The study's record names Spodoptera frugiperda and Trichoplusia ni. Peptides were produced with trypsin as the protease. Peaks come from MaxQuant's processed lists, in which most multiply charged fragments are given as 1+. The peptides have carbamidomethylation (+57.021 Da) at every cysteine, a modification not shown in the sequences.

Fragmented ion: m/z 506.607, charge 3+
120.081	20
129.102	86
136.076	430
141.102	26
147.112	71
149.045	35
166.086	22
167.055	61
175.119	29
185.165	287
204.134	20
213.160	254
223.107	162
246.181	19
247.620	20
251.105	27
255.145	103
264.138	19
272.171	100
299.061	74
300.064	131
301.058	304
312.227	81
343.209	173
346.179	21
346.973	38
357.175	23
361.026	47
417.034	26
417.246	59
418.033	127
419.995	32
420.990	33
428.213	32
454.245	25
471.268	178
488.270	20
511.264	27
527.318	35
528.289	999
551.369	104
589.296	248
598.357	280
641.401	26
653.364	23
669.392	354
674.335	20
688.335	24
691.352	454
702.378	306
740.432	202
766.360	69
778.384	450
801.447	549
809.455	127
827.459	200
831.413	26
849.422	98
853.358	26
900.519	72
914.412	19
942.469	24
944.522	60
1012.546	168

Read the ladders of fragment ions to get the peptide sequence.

The uncharged mass of the precursor at m/z 506.607 (3+) is 1516.799 Da.

From the C-terminus, the y series, with water plus one proton (19.018) as its origin:
y1 175.119: +156.101 = R
y2 272.171: +97.052 = P
y3 343.209: +71.038 = A
y4 471.268: +128.059 = Q
y5 528.289: +57.021 = G
y6 691.352: +163.063 = Y
y7 778.384: +87.032 = S
y8 849.422: +71.038 = A
From the last y ion up to MH+: 668.38 = a gap, left open

b series from the N-terminal end, starting value H+ (1.007):
b? 527.318: +526.311 = a gap, left open
b? 598.357: +71.039 = A
b? 669.392: +71.035 = A
b? 740.432: +71.040 = A
b? 827.459: +87.027 = S

Sequence with mass gaps: <526.311>AAASYGQAPR.

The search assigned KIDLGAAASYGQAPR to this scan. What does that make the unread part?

- KIDLG: calculated 526.311, observed 526.311
Total: 1516.800 Da calculated, 1516.799 Da from the precursor.

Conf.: very high
Fragment assignments:
136.076: Y immonium
175.119: y1
223.107: internal-SY-CO
251.105: internal-SY
255.145: y2-NH3
272.171: y2
343.209: y3
346.179: y6²⁺
357.175: internal-DLGA
454.245: y4-NH3
471.268: y4
511.264: y5-NH3
527.318: b5
528.289: y5
598.357: b6
641.401: a7
669.392: b7
691.352: y6
740.432: b8
778.384: y7
809.455: b9-H2O
827.459: b9
831.413: y8-H2O
849.422: y8